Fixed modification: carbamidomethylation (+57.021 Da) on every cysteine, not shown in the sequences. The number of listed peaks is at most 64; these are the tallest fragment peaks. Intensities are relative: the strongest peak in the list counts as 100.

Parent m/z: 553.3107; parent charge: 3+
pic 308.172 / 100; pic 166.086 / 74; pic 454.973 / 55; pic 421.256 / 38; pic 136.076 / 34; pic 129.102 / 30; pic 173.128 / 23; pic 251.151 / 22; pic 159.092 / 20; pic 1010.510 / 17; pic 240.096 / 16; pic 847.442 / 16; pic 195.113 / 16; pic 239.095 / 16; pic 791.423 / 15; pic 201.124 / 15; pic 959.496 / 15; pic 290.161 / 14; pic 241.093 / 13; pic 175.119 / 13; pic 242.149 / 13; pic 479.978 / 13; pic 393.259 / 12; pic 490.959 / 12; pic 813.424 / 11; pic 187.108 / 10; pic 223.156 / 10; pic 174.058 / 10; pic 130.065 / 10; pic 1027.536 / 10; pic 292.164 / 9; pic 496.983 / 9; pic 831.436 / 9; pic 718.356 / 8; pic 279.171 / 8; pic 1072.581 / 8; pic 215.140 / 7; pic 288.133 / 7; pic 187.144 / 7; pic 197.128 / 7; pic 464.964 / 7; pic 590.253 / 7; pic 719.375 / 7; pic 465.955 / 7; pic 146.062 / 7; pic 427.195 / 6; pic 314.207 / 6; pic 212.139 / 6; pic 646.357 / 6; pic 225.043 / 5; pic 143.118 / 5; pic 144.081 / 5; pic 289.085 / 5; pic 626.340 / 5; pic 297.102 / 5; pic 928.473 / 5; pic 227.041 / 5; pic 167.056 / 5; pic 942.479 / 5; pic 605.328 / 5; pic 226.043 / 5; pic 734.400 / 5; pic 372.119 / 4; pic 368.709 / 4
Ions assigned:
imm(Y): 136.08
a2: 143.12
y1: 166.09
y2: 279.17
b3-H2O: 290.16
b3: 308.17
a4: 393.26
b4: 421.26
int PSGGQ: 427.20
int PSGGQY: 590.25
b12^2+: 626.34
b8: 719.38
b9: 847.44
b10: 1010.51
Top candidate: AVHLPSGGQYKIQIF (firm, 99%)
Chemical formula: C78H120N20O20
Precursor error: +6.9 ppm
Share of listed intensity explained: 39%
Source protein: Gamma-crystallin S (CRYGS, P22914)
Taxon: Homo sapiens
Precursor neutral mass: 1656.910 Da

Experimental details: Biological source: Homo sapiens. Sample details: material: lens fiber cells; extract: urea-insoluble fraction; lens region: outer nucleus. Digestion of the proteins employed trypsin. MS/MS on Q Exactive, fragmentation by HCD.